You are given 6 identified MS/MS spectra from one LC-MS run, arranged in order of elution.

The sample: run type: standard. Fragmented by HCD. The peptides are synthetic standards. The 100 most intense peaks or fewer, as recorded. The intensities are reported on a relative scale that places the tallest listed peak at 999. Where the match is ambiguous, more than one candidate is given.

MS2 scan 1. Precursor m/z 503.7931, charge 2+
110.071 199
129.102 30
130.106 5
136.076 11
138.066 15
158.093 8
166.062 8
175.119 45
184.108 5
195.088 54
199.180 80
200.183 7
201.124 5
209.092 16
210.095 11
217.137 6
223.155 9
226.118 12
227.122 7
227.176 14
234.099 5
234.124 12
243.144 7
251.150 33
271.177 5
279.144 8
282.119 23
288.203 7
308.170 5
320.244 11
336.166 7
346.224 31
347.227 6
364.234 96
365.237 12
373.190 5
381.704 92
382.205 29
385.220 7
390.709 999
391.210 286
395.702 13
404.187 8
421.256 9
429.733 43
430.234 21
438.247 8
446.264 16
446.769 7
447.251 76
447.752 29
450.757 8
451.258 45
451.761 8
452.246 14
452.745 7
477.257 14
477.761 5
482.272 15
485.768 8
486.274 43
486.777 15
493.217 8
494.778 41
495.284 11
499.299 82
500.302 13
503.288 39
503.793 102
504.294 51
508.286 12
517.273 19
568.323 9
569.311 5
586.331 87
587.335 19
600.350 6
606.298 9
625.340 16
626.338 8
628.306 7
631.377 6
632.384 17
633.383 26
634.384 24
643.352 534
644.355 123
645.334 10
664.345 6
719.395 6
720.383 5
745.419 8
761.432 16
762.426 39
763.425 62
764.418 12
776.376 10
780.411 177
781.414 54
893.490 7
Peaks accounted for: 175.119 y1; 288.203 y2; 499.299 y4; 586.331 y5; 643.352 y6; 780.411 y7; 390.709 y7^2+; 893.490 y8; 447.251 y8^2+; 227.176 b2; 364.234 b3; 421.256 b4; 508.286 b5; 158.093 y1-17; 271.177 y2-17; 385.220 y3-17; 482.272 y4-17; 568.323 y5-18; 625.340 y6-18; 381.704 y7-18^2+; 438.247 y8-18^2+; 346.224 b3-18; 199.180 a2; 503.793 p^2+; 195.088 int HG; 223.155 int LH-28; 251.150 int LH; 282.119 int HGS; 308.170 int LHG; 110.071 Imm-H; 200.183 a2 13C; 347.227 b3-18 13C; 365.237 b3 13C; 382.205 y7-18^2+ 13C; 391.210 y7^2+ 13C; 447.752 y8^2+ 13C; 500.302 y4 13C; 504.294 p^2+ 13C; 587.335 y5 13C; 626.338 y6-18 13C; 644.355 y6 13C; 781.414 y7 13C
Best candidate: LLHGSPNLR, near certain, 99%
Residues the ladder does not order: P6-N7

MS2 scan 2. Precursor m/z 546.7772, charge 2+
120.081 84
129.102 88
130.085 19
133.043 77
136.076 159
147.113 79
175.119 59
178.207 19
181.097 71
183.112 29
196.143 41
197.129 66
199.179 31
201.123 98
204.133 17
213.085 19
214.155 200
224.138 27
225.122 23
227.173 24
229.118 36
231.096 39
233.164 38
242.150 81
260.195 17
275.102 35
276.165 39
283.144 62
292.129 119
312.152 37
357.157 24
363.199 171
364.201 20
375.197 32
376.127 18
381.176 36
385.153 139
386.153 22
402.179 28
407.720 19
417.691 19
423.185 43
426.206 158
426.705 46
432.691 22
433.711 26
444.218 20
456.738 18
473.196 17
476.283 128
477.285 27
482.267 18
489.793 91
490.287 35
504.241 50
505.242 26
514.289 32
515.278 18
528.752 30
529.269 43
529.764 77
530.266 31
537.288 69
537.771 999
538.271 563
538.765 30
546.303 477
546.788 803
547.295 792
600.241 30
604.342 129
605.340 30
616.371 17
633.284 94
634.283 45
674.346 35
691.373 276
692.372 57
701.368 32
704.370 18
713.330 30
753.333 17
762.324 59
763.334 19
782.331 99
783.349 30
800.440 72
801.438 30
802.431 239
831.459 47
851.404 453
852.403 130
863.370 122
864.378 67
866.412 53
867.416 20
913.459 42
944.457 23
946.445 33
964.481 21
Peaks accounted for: 175.119 y1; 276.165 y2; 363.199 y3; 476.283 y4; 604.342 y5; 691.373 y6; 851.404 y7; 426.206 y7^2+; 964.481 y8; 242.150 b2; 402.179 b3; 674.346 y6-17; 417.691 y7-17^2+; 224.138 b2-18; 225.122 b2-17; 385.153 b3-17; 600.241 b5-17; 713.330 b6-17; 214.155 a2; 537.771 p-18^2+; 183.112 int LS-18; 201.123 int LS; 376.127 int C[+57.0215]SQ; 133.043 Imm-C(cam); 364.201 y3 13C; 386.153 b3-17 13C; 426.705 y7^2+ 13C; 477.285 y4 13C; 538.271 p-18^2+ 13C; 605.340 y5 13C; 692.372 y6 13C; 852.403 y7 13C
Best candidate: QIC[+57.0215]SQLSTR, near certain, 99%
Residues the ladder does not order: none

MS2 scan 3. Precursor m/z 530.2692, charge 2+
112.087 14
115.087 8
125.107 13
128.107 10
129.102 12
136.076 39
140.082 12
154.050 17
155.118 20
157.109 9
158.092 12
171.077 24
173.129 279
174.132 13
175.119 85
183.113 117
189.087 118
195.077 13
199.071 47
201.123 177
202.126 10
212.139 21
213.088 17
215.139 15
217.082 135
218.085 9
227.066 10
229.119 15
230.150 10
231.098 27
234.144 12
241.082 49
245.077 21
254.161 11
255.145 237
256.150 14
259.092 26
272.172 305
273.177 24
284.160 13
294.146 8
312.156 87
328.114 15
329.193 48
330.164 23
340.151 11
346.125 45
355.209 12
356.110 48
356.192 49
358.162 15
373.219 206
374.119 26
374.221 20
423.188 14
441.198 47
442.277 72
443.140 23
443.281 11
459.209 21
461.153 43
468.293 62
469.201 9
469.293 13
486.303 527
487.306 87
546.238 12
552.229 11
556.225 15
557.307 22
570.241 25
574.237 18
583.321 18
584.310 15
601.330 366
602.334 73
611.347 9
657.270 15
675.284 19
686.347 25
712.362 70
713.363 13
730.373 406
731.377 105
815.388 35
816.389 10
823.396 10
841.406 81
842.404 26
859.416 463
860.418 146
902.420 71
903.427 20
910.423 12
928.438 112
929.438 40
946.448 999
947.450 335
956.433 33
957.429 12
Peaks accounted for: 175.119 y1; 272.172 y2; 373.219 y3; 486.303 y4; 601.330 y5; 730.373 y6; 859.416 y7; 946.448 y8; 201.123 b2; 330.164 b3; 459.209 b4; 574.237 b5; 157.109 y1-18; 158.092 y1-17; 254.161 y2-18; 255.145 y2-17; 355.209 y3-18; 356.192 y3-17; 468.293 y4-18; 583.321 y5-18; 584.310 y5-17; 712.362 y6-18; 841.406 y7-18; 928.438 y8-18; 183.113 b2-18; 312.156 b3-18; 441.198 b4-18; 556.225 b5-18; 173.129 a2; 546.238 a5; 189.087 int SE-28; 199.071 int SE-18; 215.139 int LT; 217.082 int SE; 227.066 int ED-18; 229.119 int DL; 231.098 int EE-28; 241.082 int EE-18; 245.077 int ED; 259.092 int EE; 328.114 int SEE-18; 340.151 int EDL-18; 346.125 int SEE; 356.110 int EED-18; 358.162 int EDL; 374.119 int EED; 461.153 int SEED; 112.087 Imm-R-17; 174.132 a2 13C; 202.126 b2 13C; 218.085 int SE 13C; 256.150 y2-17 13C; 273.177 y2 13C; 374.221 y3 13C; 469.293 y4-18 13C; 487.306 y4 13C; 602.334 y5 13C; 713.363 y6-18 13C; 731.377 y6 13C; 842.404 y7-18 13C; 860.418 y7 13C; 929.438 y8-18 13C; 947.450 y8 13C
Best candidate: ISEEDLTPR, near certain, 99%
Residues the ladder does not order: none

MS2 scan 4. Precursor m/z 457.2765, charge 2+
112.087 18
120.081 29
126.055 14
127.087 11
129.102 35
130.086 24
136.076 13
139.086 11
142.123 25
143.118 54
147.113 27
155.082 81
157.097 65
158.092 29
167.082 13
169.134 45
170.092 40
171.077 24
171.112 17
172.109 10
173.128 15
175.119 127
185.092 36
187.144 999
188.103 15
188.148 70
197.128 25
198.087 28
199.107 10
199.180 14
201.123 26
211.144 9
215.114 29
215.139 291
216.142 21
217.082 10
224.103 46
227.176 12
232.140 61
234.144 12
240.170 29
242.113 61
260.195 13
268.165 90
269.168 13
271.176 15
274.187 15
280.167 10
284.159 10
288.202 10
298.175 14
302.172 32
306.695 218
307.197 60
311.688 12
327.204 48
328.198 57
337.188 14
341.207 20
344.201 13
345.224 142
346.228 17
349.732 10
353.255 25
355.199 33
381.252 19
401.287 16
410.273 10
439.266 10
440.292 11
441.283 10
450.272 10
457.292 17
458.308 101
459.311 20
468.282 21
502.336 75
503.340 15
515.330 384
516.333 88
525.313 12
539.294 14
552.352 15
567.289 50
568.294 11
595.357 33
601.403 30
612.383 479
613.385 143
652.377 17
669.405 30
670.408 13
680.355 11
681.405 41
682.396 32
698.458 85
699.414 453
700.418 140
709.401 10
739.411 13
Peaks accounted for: 175.119 y1; 232.140 y2; 345.224 y3; 515.330 y5; 612.383 y6; 306.695 y6^2+; 699.414 y7; 215.139 b2; 302.172 b3; 158.092 y1-17; 215.114 y2-17; 328.198 y3-17; 441.283 y4-17; 595.357 y6-17; 681.405 y7-18; 341.207 y7-18^2+; 197.128 b2-18; 284.159 b3-18; 187.144 a2; 127.087 int PG-28; 143.118 int GI-28; 155.082 int PG; 157.097 int SP-28; 167.082 int SP-18; 171.112 int GI; 173.128 int LS-28; 185.092 int SP; 199.180 int IL-28; 201.123 int LS; 224.103 int SPG-18; 227.176 int IL; 242.113 int SPG; 268.165 int PGI; 280.167 int LSP-18; 298.175 int LSP; 355.199 int LSPG; 381.252 int PGIL; 112.087 Imm-R-17; 188.148 a2 13C; 216.142 b2 13C; 269.168 int PGI 13C; 307.197 y6^2+ 13C; 346.228 y3 13C; 516.333 y5 13C; 613.385 y6 13C; 700.418 y7 13C
Best candidate: TLSPGILGR, near certain, 99%
Residues the ladder does not order: T1-L2, G5-I6

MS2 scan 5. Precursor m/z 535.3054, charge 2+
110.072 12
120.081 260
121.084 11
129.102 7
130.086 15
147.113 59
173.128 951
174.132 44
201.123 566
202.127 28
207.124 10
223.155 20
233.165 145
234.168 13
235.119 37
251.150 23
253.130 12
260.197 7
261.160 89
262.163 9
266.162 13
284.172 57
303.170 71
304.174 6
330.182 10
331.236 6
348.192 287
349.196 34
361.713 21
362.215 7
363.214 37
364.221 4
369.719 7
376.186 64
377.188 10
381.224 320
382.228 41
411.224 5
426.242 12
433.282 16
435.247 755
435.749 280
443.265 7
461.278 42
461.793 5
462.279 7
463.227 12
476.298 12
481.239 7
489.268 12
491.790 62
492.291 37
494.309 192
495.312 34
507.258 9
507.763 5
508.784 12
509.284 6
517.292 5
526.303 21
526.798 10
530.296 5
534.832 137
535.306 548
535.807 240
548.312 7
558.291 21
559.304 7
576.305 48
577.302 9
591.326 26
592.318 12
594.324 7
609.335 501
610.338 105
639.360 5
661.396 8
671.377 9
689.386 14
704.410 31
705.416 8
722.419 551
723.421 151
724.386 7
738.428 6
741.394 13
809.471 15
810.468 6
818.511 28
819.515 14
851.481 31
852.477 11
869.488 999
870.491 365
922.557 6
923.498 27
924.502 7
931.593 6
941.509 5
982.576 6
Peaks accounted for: 147.113 y1; 284.172 y2; 381.224 y3; 494.309 y4; 609.335 y5; 722.419 y6; 361.713 y6^2+; 869.488 y7; 435.247 y7^2+; 982.576 y8; 491.790 y8^2+; 201.123 b2; 348.192 b3; 461.278 b4; 576.305 b5; 689.386 b6; 923.498 b8; 129.102 y1-18; 130.086 y1-17; 266.162 y2-18; 363.214 y3-18; 476.298 y4-18; 591.326 y5-18; 704.410 y6-18; 851.481 y7-18; 426.242 y7-18^2+; 330.182 b3-18; 443.265 b4-18; 558.291 b5-18; 671.377 b6-18; 173.128 a2; 433.282 a4; 548.312 a5; 661.396 a6; 526.303 p-18^2+; 535.306 p^2+; 207.124 int PH-28; 233.165 int LF-28; 235.119 int PH; 261.160 int LF; 376.186 int FLD; 463.227 int DLPH; 489.268 int LFLD; 110.072 Imm-H; 120.081 Imm-F; 121.084 Imm-F 13C; 174.132 a2 13C; 202.127 b2 13C; 234.168 int LF-28 13C; 262.163 int LF 13C; 349.196 b3 13C; 362.215 y6^2+ 13C; 364.221 y3-18 13C; 377.188 int FLD 13C; 382.228 y3 13C; 435.749 y7^2+ 13C; 462.279 b4 13C; 492.291 y8^2+ 13C; 495.312 y4 13C; 535.807 p^2+ 13C; 610.338 y5 13C; 705.416 y6-18 13C; 723.421 y6 13C; 870.491 y7 13C; 924.502 b8 13C
Best candidate: SLFLDLPHK, near certain, 99%
Residues the ladder does not order: none

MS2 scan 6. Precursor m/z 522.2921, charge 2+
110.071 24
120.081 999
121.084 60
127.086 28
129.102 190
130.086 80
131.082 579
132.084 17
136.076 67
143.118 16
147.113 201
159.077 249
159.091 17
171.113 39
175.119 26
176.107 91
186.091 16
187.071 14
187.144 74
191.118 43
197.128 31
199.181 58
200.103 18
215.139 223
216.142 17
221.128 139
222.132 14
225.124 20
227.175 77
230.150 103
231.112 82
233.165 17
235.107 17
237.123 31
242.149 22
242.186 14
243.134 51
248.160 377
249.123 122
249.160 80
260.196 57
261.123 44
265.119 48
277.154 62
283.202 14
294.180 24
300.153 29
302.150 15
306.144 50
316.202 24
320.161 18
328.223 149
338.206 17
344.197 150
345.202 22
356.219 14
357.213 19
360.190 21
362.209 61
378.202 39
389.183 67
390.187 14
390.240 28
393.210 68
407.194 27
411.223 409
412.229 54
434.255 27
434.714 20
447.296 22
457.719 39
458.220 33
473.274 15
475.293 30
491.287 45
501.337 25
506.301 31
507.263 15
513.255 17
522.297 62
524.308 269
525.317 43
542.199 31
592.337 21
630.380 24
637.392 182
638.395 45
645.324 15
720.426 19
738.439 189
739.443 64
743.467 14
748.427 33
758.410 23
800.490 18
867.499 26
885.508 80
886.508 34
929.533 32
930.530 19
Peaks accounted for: 147.113 y1; 248.160 y2; 411.223 y3; 524.308 y4; 637.392 y5; 738.439 y6; 885.508 y7; 159.077 b2; 306.144 b3; 407.194 b4; 129.102 y1-18; 130.086 y1-17; 230.150 y2-18; 393.210 y3-18; 506.301 y4-18; 720.426 y6-18; 867.499 y7-18; 434.255 y7-18^2+; 389.183 b4-18; 131.082 a2; 187.144 int TI-28; 197.128 int TI-18; 199.181 int IL-28; 215.139 int TI; 221.128 int FT-28; 227.175 int IL; 231.112 int FT-18; 237.123 int YT-28; 249.123 int FT; 249.160 int LY-28; 265.119 int YT; 277.154 int LY; 302.150 int AFT-18; 320.161 int AFT; 328.223 int TIL; 344.197 int FTI-18; 360.190 int LYT-18; 362.209 int FTI; 378.202 int LYT; 390.240 int ILY; 475.293 int FTIL; 491.287 int TILY; 120.081 Imm-F; 136.076 Imm-Y; 121.084 Imm-F 13C; 132.084 a2 13C; 216.142 int TI 13C; 222.132 int FT-28 13C; 345.202 int FTI-18 13C; 390.187 b4-18 13C; 412.229 y3 13C; 638.395 y5 13C; 739.443 y6 13C; 886.508 y7 13C
Best candidate: SAFTILYTK, near certain, 99%
Residues the ladder does not order: S1-A2